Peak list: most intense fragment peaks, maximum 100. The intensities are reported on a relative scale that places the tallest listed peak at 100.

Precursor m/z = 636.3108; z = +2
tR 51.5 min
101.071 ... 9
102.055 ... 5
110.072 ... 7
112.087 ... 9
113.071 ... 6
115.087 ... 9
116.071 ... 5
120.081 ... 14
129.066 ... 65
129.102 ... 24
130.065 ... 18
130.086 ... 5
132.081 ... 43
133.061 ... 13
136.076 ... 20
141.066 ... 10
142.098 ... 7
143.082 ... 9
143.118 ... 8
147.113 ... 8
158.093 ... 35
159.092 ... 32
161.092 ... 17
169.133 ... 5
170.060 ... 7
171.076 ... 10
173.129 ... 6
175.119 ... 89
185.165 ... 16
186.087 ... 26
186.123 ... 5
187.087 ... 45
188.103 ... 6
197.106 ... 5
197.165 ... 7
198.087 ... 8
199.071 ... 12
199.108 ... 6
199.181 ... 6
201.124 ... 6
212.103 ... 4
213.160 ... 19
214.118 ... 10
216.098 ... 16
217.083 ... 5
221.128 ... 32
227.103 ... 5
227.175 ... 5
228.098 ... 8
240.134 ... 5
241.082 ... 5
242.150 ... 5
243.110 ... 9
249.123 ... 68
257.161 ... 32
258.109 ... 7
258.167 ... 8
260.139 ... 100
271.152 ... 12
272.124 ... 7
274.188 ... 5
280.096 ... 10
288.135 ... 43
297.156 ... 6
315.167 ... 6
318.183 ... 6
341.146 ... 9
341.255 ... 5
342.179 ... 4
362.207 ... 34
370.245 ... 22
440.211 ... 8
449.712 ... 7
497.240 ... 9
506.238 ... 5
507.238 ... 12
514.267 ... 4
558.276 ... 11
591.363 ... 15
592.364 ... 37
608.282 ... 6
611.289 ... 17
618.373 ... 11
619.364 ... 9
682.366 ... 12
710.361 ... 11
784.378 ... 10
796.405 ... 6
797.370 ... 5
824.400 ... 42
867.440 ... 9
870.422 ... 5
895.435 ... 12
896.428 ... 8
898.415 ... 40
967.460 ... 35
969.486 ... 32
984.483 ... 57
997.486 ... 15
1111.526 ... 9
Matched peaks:
| m/z | ion |
|---|---|
| 161.092 | y2 |
| 984.483 | y10 |
| 288.135 | b2 |
| 558.276 | b5 |
| 784.378 | b7 |
| 898.415 | b8 |
| 449.712 | b8^2+ |
| 997.486 | b9 |
| 1111.526 | b10 |
| 143.082 | y2-H2O |
| 258.109 | y3-NH3 |
| 967.460 | y10-NH3 |
| 260.139 | a2 |
| 870.422 | a8 |
| 969.486 | a9 |
| 271.152 | internal GGR |
| 341.146 | internal PEN |
| 440.211 | internal PENV |
| 102.055 | imm(E) |
| 112.087 | imm(R-NH3) |
| 159.092 | imm(W) |
What it could be:
* TWGGRPENVNAA (0.99)
PTMs: none | Theoretical neutral mass: 1270.6054 Da | Intensity explained: 29% | Backbone bonds with an ion: 6 of 11 | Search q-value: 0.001 | Source protein: Fructose-bisphosphate aldolase 2, chloroplastic (FBA2, Q944G9) | Position in protein: 348-359 | Observed mass: 1270.607 Da

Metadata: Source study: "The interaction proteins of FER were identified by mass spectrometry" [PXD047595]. Taxonomy: Arabidopsis thaliana. The enzyme used for digestion was trypsin. Fragmentation by HCD; spectra measured on Q Exactive Plus.